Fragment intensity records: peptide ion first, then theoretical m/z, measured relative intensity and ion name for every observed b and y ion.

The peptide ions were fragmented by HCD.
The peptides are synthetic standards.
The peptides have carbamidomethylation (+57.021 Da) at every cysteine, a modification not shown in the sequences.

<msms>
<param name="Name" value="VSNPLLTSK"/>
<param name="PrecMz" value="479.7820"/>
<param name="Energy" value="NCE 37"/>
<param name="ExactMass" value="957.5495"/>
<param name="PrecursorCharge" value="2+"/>
<masses>147.113 187.108 234.145 301.151 329.710 335.193 448.277 561.361 658.413 772.456 859.488</masses>
<heights>0.160 0.270 0.270 0.020 0.330 0.660 0.570 0.240 1.000 0.190 0.300</heights>
<ann>"y1" "b2" "y2" "b3" "y6^2" "y3" "y4" "y5" "y6" "y7" "y8"</ann>
</msms>

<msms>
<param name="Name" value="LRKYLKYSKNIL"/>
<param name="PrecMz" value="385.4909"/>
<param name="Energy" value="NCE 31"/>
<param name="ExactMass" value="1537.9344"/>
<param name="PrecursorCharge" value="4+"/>
<masses>132.102 270.192 281.179 337.721 381.225 394.245 398.287 401.769 432.259 433.261 469.954 483.300 526.816 561.351 574.356 590.864 647.885 674.435 802.530</masses>
<heights>0.882 0.118 0.118 0.118 0.078 0.216 0.274 0.588 1.000 0.059 0.137 0.216 0.196 0.373 0.078 0.726 0.569 0.353 0.157</heights>
<ann>"y1" "b2" "b4^2" "b5^2" "y9^3" "b9^3" "b3" "b6^2" "b10^3" "y7^2" "b11^3" "b7^2" "b8^2" "b4" "y5" "b9^2" "b10^2" "b5" "b6"</ann>
</msms>

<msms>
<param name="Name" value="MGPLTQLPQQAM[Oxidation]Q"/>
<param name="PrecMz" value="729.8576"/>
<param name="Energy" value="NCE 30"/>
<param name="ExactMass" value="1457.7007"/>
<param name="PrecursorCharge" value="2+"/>
<masses>147.076 286.122 294.112 365.149 399.206 493.208 500.254 621.266 628.312 718.319 741.396 831.403 838.449 959.461 966.508 1060.509 1094.566 1165.603 1312.639</masses>
<heights>0.390 0.160 0.490 0.130 0.080 0.100 0.070 0.020 0.140 1.000 0.350 0.150 0.020 0.010 0.040 0.020 0.040 0.060 0.040</heights>
<ann>"y1" "b3" "y2" "y3" "b4" "y4" "b5" "y5" "b6" "y6" "b7" "y7" "b8" "y8" "b9" "y9" "b10" "b11" "b12"</ann>
</msms>